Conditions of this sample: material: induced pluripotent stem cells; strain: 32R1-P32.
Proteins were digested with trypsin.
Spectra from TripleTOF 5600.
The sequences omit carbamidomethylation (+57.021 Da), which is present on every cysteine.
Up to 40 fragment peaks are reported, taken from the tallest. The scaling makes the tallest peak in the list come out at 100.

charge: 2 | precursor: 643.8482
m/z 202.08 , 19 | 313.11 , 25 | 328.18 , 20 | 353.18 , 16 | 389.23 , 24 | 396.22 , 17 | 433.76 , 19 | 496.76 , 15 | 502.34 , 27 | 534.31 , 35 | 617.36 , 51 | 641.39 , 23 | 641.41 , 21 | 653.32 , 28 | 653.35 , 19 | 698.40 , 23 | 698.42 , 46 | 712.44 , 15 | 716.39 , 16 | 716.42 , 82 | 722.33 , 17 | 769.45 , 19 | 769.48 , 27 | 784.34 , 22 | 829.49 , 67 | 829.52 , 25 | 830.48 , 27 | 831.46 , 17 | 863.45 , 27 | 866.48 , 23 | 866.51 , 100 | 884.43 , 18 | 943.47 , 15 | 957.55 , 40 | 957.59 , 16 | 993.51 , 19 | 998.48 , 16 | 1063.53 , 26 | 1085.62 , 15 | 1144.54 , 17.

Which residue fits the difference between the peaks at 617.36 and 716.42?
The interval measures 99.06 and matches valine (V), residue mass 99.07.

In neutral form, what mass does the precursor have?
1285.682 Da. Working: subtract the proton mass 1.00728 from the m/z, then multiply by 2.

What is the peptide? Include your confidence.
1) SNQQLVDIIEK (prob. 0.99)

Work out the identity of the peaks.
202.08: b(2), 313.11: b(3)-NH3, 534.31: y(9)-H2O^2, 617.36: y(5), 653.32: b(6)-NH3, 698.40: y(6)-H2O, 716.42: y(6), 829.49: y(7), 957.55: y(8), 1085.62: y(9)

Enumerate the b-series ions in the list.
b2.

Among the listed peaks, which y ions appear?
y5, y6, y7, y8 and y9.

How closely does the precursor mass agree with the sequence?
m/z calculated: 643.8512. Resulting error: -4.6 ppm.